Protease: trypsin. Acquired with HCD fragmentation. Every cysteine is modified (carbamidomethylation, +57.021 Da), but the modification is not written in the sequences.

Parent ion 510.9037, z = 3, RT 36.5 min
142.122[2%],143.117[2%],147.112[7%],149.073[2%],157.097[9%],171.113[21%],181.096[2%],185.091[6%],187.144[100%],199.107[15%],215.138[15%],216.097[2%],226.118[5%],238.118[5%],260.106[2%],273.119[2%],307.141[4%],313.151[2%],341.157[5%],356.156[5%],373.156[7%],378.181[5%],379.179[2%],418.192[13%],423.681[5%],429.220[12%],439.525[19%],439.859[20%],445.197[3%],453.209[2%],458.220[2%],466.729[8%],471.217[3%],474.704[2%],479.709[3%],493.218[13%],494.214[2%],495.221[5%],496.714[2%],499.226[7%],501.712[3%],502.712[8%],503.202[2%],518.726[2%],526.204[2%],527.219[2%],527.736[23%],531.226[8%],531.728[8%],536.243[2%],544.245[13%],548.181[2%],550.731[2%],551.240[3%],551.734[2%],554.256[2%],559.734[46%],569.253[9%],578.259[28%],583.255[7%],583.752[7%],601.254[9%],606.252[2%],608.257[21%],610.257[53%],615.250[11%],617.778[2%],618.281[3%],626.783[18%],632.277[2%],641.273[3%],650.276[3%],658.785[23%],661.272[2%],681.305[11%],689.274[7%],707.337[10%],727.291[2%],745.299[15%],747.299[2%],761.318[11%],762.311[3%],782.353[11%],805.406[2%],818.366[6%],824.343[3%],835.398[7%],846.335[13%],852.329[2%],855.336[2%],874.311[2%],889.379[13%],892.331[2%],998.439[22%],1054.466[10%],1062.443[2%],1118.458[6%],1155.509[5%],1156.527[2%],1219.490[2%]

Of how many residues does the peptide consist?
Its length is 15 residues.

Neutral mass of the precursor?
1529.689 Da [(m/z − 1.00728) × 3].

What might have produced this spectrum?
* TLPTGGGTTHDNM[Oxidation]GR 0.99

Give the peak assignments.
171.113 internal PT-CO, 181.096 internal PT-H2O, 187.144 a2, 199.107 internal PT, 215.138 b2, 216.097 internal TGG, 273.119 internal TGGG, 341.157 y6-CH4SO++, 373.156 y6++, 379.179 y3, 423.681 y7++, 429.220 y4-CH4SO, 439.525 y13+++, 439.859 y13+++ 13C, 471.217 internal PTGGGT, 493.218 y4, 499.226 y10-CH4SO++, 502.712 y9++, 527.736 y11-CH4SO++, 531.226 y10++, 531.728 y10++ 13C, 544.245 y5-CH4SO, 550.731 y11-H2O++, 559.734 y11++, 578.259 y12-CH4SO++, 601.254 y12-H2O++, 610.257 y12++, 626.783 y13-CH4SO++, 641.273 b13-H2O++, 650.276 b13++, 658.785 y13++, 681.305 y6-CH4SO, 727.291 y6-H2O, 745.299 y6, 782.353 y7-CH4SO, 1054.466 y11-CH4SO, 1118.458 y11, 1155.509 y12-CH4SO, 1219.490 y12
Probably mixed in: SPQVTEACK/2 at m/z 510.25, with 147.112 y1, 185.091 b2, 307.141 y2, 313.151 b3, 378.181 y3, 707.337 y6, 835.398 y7